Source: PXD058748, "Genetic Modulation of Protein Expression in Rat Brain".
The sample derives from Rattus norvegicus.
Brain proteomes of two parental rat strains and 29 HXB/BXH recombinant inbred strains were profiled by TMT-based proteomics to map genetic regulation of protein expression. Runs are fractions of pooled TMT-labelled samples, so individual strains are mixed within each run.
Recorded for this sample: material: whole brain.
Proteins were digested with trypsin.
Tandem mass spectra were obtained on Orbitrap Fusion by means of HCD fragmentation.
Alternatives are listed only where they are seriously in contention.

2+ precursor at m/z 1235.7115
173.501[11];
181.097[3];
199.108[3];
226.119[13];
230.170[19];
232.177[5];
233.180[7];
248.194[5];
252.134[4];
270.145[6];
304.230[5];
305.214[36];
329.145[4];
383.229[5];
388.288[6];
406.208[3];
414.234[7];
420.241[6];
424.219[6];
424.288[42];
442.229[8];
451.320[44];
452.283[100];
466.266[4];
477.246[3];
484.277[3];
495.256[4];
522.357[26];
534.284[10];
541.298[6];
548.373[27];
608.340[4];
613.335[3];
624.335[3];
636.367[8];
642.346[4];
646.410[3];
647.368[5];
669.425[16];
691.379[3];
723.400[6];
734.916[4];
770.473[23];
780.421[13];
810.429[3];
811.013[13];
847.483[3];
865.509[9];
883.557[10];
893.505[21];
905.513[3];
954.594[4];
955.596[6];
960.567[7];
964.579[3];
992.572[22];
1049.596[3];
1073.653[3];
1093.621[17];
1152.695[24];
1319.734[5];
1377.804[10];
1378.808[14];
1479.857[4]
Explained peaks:
| m/z | ion |
|---|---|
| 181.097 | internal TP-H2O |
| 199.108 | internal TP |
| 226.119 | internal PQ |
| 252.134 | internal PTA-H2O |
| 270.145 | internal PTA |
| 305.214 | tag ion |
| 329.145 | internal PSSG |
| 383.229 | internal PTAL |
| 424.219 | internal TPQP |
| 424.288 | a1 |
| 442.229 | internal PSSGL |
| 451.320 | y1 |
| 452.283 | b1 |
| 484.277 | internal PTALT |
| 495.256 | internal PQPTA |
| 522.357 | y2 |
| 541.298 | internal PSSGLV |
| 608.340 | internal PQPTAL |
| 636.367 | b3 |
| 669.425 | y3 |
| 723.400 | b4 |
| 770.473 | y4 |
| 780.421 | b5 |
| 865.509 | y14-H2O^2 |
| 883.557 | y5 |
| 893.505 | b6 |
| 954.594 | y6 |
| 964.579 | a7 |
| 992.572 | b7 |
| 1093.621 | b8 |
| 1152.695 | y8 |
| 1377.804 | y10 |
| 1378.808 | y10 13C |
Candidate: [TMTpro]-FPSSGLVTPQPTALTFAK[TMTpro]
Confidence in the match: secure
Alternative assignments: n/a
Error: -1.8 ppm | Explained intensity: 73% | Backbone bonds with an ion: 14 of 17 | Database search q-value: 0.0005